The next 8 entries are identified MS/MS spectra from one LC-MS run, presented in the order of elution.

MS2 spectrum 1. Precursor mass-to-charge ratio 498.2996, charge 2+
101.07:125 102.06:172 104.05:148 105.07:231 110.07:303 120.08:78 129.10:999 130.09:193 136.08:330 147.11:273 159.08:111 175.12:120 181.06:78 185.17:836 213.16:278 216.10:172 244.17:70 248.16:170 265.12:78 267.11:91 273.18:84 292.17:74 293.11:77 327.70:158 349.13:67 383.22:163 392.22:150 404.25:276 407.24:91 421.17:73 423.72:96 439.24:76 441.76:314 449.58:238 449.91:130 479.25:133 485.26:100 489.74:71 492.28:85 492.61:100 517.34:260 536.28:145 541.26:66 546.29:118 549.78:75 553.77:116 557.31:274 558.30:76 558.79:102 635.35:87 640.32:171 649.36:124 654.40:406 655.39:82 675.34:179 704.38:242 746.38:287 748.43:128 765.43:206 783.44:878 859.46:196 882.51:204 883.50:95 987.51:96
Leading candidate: LVEHLGVTK
Reliability: 0.99
Fragment matches: imm. E = 102.06; imm. H = 110.07; y1-H2O = 129.10; y1-NH3 = 130.09; y1 = 147.11; a2 = 185.17; b2 = 213.16; y2 = 248.16; internal-EH = 267.11; y6 2+ = 327.70; y7-H2O 2+ = 383.22; y7 2+ = 392.22; y4 = 404.25; internal-HLGV = 407.24; y8 2+ = 441.76; b4 = 479.25; y5 = 517.34; b6 = 649.36; y6 = 654.40; b7 = 748.43; y7-H2O = 765.43; y7 = 783.44; y8 = 882.51

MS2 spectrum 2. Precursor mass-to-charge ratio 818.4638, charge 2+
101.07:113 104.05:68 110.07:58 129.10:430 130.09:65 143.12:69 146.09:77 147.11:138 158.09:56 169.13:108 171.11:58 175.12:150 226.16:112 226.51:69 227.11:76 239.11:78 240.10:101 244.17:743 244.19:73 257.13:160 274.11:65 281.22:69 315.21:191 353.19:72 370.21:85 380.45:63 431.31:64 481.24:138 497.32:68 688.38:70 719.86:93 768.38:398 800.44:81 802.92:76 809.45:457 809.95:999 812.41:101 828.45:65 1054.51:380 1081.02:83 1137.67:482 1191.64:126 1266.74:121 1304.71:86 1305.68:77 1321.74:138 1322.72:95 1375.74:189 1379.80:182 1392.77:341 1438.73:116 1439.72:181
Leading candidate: QQIEPVLRDEIAPK
Reliability: 0.99
Fragment matches: a1 = 101.07; y1-H2O = 129.10; y1-NH3 = 130.09; y1 = 147.11; y2-H2O = 226.16; internal-EP = 227.11; b2-H2O = 239.11; b2-NH3 = 240.10; y2 = 244.17; b2 = 257.13; y3 = 315.21; b3-NH3 = 353.19; b3 = 370.21; b4-H2O = 481.24; b12-NH3 2+ = 688.38; parent-H2O 2+ = 809.45; parent-NH3 2+ = 809.95; y10 = 1137.67; b11-NH3 = 1304.71; b11 = 1321.74; b12-NH3 = 1375.74; y12 = 1379.80; b12 = 1392.77

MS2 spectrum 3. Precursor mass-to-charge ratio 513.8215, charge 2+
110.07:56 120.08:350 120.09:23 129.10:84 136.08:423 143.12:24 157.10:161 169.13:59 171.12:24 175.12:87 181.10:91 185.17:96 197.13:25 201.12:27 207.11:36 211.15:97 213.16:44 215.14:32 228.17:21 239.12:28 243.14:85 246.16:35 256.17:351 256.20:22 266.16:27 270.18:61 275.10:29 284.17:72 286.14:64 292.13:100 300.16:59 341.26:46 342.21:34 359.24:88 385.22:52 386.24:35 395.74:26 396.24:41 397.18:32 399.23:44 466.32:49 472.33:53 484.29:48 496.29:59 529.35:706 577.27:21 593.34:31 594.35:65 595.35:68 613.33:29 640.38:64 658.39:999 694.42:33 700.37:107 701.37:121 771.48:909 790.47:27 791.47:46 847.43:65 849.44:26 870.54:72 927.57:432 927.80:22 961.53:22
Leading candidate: VGVLEGILAR
Reliability: 0.99
Fragment matches: a2 = 129.10; internal-GI-CO = 143.12; b2 = 157.10; internal-GI = 171.12; y1 = 175.12; internal-VL-CO = 185.17; internal-VL = 213.16; internal-LE-CO = 215.14; a3 = 228.17; internal-LE = 243.14; y2 = 246.16; b3 = 256.17; internal-GVL = 270.18; internal-LEG = 300.16; y3-NH3 = 342.21; y3 = 359.24; internal-GVLE = 399.23; y4 = 472.33; y5 = 529.35; y6-H2O = 640.38; y6 = 658.39; y7 = 771.48; y8 = 870.54; y9 = 927.57
Probable second peptide in the scan: YQVADLFSEVTHK, charge 3, m/z 512.93; its peaks: y2 = 284.17; b2 = 292.13; y3 = 385.22; y4 = 484.29; b5 = 577.27; y5 = 613.33; y6 = 700.37; y7 = 847.43

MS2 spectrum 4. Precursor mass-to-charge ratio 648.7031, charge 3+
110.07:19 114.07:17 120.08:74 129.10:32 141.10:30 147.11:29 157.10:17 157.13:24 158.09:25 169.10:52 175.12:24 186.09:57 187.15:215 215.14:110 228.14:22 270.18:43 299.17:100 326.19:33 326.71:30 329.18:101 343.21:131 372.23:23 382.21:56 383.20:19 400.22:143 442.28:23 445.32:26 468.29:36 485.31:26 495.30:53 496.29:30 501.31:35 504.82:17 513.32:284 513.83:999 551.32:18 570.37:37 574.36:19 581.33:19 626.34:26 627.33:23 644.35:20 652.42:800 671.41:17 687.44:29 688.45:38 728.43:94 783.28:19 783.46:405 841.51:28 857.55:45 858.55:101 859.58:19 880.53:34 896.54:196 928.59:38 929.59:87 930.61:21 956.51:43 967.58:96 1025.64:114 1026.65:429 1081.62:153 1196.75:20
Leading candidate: ALTNKDIAEFLGGLPKEK
Reliability: 0.90
Fragment matches: imm. F = 120.08; y1-H2O = 129.10; y1 = 147.11; a2 = 157.13; a4 = 372.23; b4-H2O = 382.21; b4-NH3 = 383.20; b4 = 400.22; y4 = 501.31; y6 = 671.41; y7 = 728.43; y8 = 841.51; b9 = 956.51
Probable second peptide in the scan: TLNALMPLVPAR, charge 2, m/z 648.38; its peaks: y1 = 175.12; b2 = 215.14; b3 = 329.18; y3 = 343.21; y4 = 442.28; b6 = 644.35; y6 = 652.42; y7 = 783.46; y8 = 896.54; y9 = 967.58; y10 = 1081.62

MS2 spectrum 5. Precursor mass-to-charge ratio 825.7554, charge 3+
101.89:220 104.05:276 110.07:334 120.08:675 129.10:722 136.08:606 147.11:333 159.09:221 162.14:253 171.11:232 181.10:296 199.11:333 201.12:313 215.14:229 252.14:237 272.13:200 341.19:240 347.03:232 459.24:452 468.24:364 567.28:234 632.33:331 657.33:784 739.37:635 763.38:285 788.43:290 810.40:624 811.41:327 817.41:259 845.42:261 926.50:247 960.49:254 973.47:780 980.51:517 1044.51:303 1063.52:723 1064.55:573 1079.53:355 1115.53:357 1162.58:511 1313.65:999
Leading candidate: AFAKDVMTAAGVPTAAYASFTDAAK
Reliability: 0.90
Fragment matches: imm. M = 104.05; imm. F = 120.08; y1-H2O = 129.10; imm. Y = 136.08; y1 = 147.11; internal-PT-CO = 171.11; internal-PT-H2O = 181.10; internal-PT = 199.11; y2-NH3 = 201.12; internal-PTAA = 341.19; b9-H2O 2+ = 459.24; b9 2+ = 468.24; y13 2+ = 657.33; y7 = 739.37; b7 = 763.38; y8 = 810.40; y9 = 973.47; y10 = 1044.51; b11 = 1063.52; y11 = 1115.53; b12 = 1162.58; y13 = 1313.65

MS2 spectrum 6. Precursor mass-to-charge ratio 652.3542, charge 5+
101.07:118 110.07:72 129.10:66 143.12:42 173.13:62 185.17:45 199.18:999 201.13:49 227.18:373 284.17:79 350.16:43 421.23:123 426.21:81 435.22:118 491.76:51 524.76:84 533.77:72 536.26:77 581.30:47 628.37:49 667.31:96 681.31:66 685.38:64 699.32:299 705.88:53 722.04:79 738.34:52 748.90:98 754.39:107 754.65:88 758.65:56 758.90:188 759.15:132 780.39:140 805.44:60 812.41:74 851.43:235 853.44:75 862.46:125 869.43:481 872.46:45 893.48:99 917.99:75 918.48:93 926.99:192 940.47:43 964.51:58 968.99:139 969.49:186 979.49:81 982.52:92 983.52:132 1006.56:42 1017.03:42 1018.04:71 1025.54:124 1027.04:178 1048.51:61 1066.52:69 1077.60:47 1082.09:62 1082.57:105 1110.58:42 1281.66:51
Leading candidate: IILVDHSDLAQSLENLSKGELIGIYDHHK
Reliability: 0.99
Fragment matches: imm. Q = 101.07; imm. H = 110.07; y1-H2O = 129.10; internal-SL-CO = 173.13; a2 = 199.18; internal-SL = 201.13; b2 = 227.18; y2 = 284.17; y5 2+ = 350.16; y3 = 421.23; y7-H2O 2+ = 426.21; y7 2+ = 435.22; y8 2+ = 491.76; y4 = 536.26; y5-H2O = 681.31; y5 = 699.32; y13 2+ = 748.90; y14 2+ = 805.44; y6 = 812.41; y7-H2O = 851.43; y15 2+ = 862.46; y7 = 869.43; b8 = 893.48; y16-H2O 2+ = 917.99; y16-NH3 2+ = 918.48; y16 2+ = 926.99; y25 3+ = 940.47; y8-H2O = 964.51; y8 = 982.52; y17 2+ = 983.52; b9 = 1006.56; y18-H2O 2+ = 1018.04; y18 2+ = 1027.04; b10 = 1077.60; y19-NH3 2+ = 1082.57; y11 = 1281.66

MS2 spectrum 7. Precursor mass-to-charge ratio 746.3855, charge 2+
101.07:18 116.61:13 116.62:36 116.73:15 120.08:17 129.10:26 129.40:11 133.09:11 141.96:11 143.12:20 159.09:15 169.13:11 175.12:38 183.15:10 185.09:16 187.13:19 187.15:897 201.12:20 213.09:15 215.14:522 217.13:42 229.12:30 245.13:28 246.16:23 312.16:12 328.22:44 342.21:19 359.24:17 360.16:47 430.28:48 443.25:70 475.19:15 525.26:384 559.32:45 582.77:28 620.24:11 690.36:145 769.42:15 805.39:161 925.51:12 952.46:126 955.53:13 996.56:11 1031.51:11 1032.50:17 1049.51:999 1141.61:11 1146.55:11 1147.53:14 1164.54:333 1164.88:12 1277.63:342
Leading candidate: TILDPFDMEALAR
Reliability: 0.99
Fragment matches: imm. F = 120.08; y1 = 175.12; internal-DP-CO = 185.09; a2 = 187.15; internal-LD-CO = 201.12; internal-DP = 213.09; b2 = 215.14; internal-PF-CO = 217.13; internal-LD = 229.12; internal-PF = 245.13; y2 = 246.16; b3 = 328.22; internal-ILD = 342.21; y3 = 359.24; internal-DPF = 360.16; y4 = 430.28; b4 = 443.25; internal-DPFD = 475.19; y9 2+ = 525.26; y5 = 559.32; y10 2+ = 582.77; internal-PFDME = 620.24; y6 = 690.36; y7 = 805.39; y8 = 952.46; y9-H2O = 1031.51; y9 = 1049.51; y10 = 1164.54; y11 = 1277.63

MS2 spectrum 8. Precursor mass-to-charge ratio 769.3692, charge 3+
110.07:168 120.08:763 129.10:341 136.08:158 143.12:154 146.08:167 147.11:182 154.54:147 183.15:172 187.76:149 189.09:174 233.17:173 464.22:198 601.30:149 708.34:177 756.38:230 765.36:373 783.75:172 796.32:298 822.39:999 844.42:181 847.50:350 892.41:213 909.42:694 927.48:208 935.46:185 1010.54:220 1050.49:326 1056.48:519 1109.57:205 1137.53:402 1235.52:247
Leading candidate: EGHDGSGVGLFLSDLGGPFGEMK
Reliability: 0.99
Fragment matches: imm. H = 110.07; imm. F = 120.08; y1-H2O = 129.10; y1 = 147.11; y4 = 464.22; y6 = 708.34; y7 = 765.36; b9 = 796.32; y8 = 822.39; b10 = 909.42; y9 = 935.46; y10 = 1050.49; b11 = 1056.48; y11 = 1137.53

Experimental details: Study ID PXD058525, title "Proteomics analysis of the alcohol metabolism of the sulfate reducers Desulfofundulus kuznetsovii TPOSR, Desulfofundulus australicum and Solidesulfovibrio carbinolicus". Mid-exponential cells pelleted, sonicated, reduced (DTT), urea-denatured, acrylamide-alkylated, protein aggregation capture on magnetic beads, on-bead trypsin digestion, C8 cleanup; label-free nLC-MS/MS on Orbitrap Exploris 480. The sample: material: cells; genotype: wild type; treatment: electron donor: methanol; dose: 20 mM; medium: sulfate basal medium with cobalt and vitamin B12; time: mid-exponential phase. Proteins were proteolysed with trypsin. Data were collected with HCD fragmentation on Orbitrap Exploris 480.